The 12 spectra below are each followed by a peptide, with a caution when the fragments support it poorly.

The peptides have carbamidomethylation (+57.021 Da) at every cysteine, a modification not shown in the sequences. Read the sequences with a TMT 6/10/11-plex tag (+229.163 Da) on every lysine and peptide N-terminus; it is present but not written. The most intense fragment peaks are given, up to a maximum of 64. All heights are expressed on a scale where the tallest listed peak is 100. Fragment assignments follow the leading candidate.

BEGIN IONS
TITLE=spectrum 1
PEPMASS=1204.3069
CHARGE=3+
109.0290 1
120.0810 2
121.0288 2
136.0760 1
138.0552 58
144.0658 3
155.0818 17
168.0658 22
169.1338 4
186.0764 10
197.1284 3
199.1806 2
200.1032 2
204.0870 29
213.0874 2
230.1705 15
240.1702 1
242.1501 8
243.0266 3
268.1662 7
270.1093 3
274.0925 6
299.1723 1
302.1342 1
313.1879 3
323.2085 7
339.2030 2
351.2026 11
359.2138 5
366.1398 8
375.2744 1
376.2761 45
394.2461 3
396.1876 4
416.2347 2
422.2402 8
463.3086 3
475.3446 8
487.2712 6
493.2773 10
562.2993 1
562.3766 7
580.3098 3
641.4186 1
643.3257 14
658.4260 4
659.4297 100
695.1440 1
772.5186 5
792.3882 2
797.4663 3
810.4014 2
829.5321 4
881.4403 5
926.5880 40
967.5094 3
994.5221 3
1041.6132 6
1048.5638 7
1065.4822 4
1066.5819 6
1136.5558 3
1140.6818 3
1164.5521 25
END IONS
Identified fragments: no ion series assigned
Rank 1: unidentified

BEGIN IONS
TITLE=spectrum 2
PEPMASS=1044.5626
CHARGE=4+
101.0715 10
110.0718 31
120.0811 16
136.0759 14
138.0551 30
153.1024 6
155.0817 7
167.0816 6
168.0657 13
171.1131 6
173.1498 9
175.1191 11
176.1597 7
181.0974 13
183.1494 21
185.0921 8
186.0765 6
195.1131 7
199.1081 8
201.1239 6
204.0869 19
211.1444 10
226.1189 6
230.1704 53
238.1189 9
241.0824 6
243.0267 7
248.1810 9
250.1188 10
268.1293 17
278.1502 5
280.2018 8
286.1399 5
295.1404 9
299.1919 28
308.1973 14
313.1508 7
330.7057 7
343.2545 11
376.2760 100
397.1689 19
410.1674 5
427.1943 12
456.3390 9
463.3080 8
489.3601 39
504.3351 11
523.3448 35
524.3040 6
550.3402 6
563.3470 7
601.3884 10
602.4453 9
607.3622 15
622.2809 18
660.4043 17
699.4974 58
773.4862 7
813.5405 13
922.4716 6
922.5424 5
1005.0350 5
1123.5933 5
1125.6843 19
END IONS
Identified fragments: no ion series assigned
Rank 1: no peptide assigned

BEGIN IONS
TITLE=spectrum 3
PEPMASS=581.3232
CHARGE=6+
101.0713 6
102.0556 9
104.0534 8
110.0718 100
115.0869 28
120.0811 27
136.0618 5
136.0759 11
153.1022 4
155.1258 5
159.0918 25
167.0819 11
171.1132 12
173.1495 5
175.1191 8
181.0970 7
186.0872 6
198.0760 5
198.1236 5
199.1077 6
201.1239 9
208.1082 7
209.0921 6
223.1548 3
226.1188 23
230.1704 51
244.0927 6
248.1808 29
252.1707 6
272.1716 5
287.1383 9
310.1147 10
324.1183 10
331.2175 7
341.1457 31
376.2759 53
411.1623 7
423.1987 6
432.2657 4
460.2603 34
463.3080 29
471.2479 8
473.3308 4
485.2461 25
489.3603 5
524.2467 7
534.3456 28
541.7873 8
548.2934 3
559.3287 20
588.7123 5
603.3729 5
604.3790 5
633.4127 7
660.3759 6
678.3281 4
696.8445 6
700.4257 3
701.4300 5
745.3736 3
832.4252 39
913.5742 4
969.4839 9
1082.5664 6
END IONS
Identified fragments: no ion series assigned
Rank 1: unidentified

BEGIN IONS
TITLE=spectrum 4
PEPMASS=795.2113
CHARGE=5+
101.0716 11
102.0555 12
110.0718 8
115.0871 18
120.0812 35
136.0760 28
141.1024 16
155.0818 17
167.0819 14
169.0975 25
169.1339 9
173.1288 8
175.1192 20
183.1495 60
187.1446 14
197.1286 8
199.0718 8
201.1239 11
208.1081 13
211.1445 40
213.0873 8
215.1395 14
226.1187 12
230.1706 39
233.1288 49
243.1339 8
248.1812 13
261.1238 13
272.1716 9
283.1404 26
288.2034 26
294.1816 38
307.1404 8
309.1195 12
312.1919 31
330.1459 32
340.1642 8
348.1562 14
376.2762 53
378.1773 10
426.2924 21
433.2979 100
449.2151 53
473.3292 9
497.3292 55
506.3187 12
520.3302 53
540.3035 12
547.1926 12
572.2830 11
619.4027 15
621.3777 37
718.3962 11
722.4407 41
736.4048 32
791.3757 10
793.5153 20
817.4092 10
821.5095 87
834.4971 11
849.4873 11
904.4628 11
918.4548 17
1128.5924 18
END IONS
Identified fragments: no ion series assigned
Rank 1: no reliable match

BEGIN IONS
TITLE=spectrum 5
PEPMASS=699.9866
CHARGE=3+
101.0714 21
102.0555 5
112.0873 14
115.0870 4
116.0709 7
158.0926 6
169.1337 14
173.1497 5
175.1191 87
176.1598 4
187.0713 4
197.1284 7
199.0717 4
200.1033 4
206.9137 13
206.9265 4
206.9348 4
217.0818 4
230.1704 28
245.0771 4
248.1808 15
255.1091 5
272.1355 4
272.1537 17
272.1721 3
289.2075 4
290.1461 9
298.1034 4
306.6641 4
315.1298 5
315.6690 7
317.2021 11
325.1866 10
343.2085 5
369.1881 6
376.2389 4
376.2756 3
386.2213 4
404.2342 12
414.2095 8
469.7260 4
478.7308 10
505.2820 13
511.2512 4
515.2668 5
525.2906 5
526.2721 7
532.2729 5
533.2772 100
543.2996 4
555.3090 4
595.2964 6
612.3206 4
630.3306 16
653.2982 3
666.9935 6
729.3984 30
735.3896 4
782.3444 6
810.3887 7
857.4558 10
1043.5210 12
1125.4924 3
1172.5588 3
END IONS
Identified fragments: no ion series assigned
Rank 1: unassigned

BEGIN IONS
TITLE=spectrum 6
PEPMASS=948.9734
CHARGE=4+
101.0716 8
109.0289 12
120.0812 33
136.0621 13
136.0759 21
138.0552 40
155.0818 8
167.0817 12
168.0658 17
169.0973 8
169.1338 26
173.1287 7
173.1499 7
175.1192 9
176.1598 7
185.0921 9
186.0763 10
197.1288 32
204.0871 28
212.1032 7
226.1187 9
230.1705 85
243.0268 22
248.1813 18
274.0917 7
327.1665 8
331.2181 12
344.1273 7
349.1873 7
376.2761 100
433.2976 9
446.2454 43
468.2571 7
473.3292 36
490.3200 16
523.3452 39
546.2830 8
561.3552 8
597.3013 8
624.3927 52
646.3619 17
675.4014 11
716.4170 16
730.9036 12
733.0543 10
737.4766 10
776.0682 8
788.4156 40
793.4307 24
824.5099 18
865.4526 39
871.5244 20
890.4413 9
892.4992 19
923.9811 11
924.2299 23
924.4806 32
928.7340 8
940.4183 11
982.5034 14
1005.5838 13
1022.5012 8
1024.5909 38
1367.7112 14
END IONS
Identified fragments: no ion series assigned
Rank 1: none found

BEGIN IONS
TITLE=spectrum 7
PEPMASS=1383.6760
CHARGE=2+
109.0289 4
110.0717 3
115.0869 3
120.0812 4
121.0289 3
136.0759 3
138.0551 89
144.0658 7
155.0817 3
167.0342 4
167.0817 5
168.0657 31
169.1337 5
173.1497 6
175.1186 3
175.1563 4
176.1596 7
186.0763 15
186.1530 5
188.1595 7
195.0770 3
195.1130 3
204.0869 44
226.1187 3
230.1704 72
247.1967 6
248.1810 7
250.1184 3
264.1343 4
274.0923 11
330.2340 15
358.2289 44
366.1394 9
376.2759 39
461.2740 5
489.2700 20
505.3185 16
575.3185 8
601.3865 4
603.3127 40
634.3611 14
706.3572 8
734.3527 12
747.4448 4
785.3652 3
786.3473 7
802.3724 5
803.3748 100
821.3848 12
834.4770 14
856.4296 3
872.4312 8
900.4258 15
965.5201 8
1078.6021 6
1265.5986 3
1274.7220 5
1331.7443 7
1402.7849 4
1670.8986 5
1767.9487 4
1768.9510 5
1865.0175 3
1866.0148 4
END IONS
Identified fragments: [(376.2759, "y1 +K"), (505.3185, "y2 +E"), (634.3611, "y3 +E"), (747.4448, "y4 +I"), (834.4770, "y5 +S"), (965.5201, "y6 +M"), (1078.6021, "y7 +I"), (1274.7220, "y9 +PV"), (1331.7443, "y10 +G"), (1402.7849, "y11 +A"), (1670.8986, "y14 +PGN"), (1767.9487, "y15 +P"), (1865.0175, "y16 +P"), (358.2289, "b1 +Q"), (489.2700, "b2 +M"), (603.3127, "b3 +N"), (734.3527, "b4 +M"), (803.3748, "b5-H3PO4"), (900.4258, "b6-H3PO4"), (1265.5986, "b10-H3PO4"), (330.2340, "a1"), (461.2740, "a2"), (575.3185, "a3"), (706.3572, "a4"), (155.0817, "int. PG"), (195.1130, "int. PP"), (226.1187, "int. AGP"), (230.1704, "tag ion"), (1768.9510, "y15 iso1"), (1866.0148, "y16 iso1")]
Rank 1: QMNMS(+79.97)PPPGNAGPVIMSIEEK picked at isotope +1
Chance of being right: 99%
Elemental formula: C110[13C]8H196N27[15N]2O38PS3; Bond coverage: 17 of 20; Protein match: Polyadenylate-binding protein 2 (PABPN1, Q86U42); Organism: Homo sapiens

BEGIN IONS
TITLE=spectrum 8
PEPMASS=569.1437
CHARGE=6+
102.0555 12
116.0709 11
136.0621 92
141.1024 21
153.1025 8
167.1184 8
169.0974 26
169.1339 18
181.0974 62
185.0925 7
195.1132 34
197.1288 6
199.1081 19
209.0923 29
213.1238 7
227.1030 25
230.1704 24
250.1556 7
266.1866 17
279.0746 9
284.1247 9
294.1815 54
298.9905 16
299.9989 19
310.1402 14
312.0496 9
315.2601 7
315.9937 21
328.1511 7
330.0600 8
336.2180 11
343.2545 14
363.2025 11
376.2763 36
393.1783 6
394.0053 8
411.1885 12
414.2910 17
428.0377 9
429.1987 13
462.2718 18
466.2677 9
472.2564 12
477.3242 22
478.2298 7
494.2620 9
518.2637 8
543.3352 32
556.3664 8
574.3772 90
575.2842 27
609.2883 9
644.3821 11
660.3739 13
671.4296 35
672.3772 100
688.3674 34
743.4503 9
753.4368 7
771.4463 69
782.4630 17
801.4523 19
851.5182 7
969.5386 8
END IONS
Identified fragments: no ion series assigned
Rank 1: none found

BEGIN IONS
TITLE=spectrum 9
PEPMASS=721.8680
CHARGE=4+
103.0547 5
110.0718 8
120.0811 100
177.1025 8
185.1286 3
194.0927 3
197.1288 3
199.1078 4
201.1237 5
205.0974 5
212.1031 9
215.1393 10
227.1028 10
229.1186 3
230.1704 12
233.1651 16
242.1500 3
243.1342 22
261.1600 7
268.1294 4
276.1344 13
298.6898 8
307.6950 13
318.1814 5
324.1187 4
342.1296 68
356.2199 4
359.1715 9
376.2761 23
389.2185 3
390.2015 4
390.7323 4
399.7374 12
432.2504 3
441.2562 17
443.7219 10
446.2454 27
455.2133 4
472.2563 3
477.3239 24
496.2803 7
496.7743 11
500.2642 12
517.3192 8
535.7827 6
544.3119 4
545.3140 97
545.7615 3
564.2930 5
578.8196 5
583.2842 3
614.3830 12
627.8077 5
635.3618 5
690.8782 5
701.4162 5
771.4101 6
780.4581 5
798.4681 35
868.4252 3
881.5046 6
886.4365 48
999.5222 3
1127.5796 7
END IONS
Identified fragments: no ion series assigned
Rank 1: no peptide assigned

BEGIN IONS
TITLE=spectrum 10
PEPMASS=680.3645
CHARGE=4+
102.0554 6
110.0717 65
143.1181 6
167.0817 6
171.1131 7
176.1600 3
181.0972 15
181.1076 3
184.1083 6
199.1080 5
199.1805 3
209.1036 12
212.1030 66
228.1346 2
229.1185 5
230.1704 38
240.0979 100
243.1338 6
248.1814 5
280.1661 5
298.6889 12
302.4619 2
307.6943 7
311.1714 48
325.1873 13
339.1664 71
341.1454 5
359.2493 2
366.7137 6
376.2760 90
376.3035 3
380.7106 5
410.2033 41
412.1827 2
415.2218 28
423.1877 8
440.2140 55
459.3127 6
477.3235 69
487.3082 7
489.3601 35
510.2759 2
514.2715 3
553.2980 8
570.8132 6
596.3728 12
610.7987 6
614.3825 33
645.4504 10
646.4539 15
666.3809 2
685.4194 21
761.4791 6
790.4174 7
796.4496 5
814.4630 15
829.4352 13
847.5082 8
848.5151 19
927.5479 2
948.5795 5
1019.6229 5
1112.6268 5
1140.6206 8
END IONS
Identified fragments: no ion series assigned
Rank 1: no confident match

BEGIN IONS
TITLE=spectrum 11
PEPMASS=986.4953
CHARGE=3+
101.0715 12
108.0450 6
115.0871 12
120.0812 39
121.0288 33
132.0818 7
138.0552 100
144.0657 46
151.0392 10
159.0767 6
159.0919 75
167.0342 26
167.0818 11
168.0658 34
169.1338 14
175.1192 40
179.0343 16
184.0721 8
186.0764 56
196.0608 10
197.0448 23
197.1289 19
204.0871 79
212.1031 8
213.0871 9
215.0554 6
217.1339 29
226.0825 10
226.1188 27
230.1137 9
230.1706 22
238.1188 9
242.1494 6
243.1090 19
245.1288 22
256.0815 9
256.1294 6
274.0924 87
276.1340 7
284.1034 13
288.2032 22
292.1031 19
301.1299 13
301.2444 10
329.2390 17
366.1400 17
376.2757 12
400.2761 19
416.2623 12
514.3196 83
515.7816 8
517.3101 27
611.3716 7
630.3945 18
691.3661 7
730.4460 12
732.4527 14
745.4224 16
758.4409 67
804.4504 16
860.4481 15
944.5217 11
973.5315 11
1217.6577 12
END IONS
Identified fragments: no ion series assigned
Rank 1: no confident match

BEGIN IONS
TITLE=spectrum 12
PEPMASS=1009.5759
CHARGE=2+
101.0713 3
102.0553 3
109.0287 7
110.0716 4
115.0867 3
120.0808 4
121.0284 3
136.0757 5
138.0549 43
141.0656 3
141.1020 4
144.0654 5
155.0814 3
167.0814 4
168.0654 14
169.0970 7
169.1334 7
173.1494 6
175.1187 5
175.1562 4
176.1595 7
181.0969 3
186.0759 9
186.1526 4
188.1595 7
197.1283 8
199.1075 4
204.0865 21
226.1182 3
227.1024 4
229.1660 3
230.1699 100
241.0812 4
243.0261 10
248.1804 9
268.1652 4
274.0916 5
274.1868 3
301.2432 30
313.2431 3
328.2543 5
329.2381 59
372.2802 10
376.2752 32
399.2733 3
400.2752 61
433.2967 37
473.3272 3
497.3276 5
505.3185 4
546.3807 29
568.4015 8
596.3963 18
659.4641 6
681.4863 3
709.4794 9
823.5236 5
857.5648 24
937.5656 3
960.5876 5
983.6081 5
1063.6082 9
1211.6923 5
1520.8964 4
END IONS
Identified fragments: [(376.2752, "y1 +K"), (433.2967, "y2 +G"), (546.3807, "y3 +L"), (659.4641, "y4 +I"), (857.5648, "y6 +PT"), (329.2381, "b1 +V"), (400.2752, "b2 +A"), (497.3276, "b3 +P"), (596.3963, "b4 +V"), (709.4794, "b5 +I"), (823.5236, "b6 +N"), (937.5656, "b7 +N"), (983.6081, "y8-H3PO4"), (1211.6923, "y10-H3PO4"), (1520.8964, "y13-H3PO4"), (1063.6082, "b9-H3PO4"), (301.2432, "a1"), (372.2802, "a2"), (568.4015, "a4"), (681.4863, "a5"), (960.5876, "precursor-H3PO4^2+"), (141.1020, "int. AP-CO"), (169.0970, "int. AP"), (169.1334, "int. PV-CO"), (181.0969, "int. PT-H2O"), (197.1283, "int. PV"), (199.1075, "int. PT"), (268.1652, "int. APV"), (230.1699, "tag ion")]
Rank 1: VAPVINNGS(+79.97)PTILGK
Chance of being right: 99%
Elemental formula: C82[13C]8H155N20[15N]2O27P; Bond coverage: 12 of 14; Protein match: Metastasis-associated protein MTA1 (MTA1, Q13330); Organism: Homo sapiens

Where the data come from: The sample was taken from Homo sapiens. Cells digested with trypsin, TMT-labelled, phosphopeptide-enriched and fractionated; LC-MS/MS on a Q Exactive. Which instrument? Q Exactive.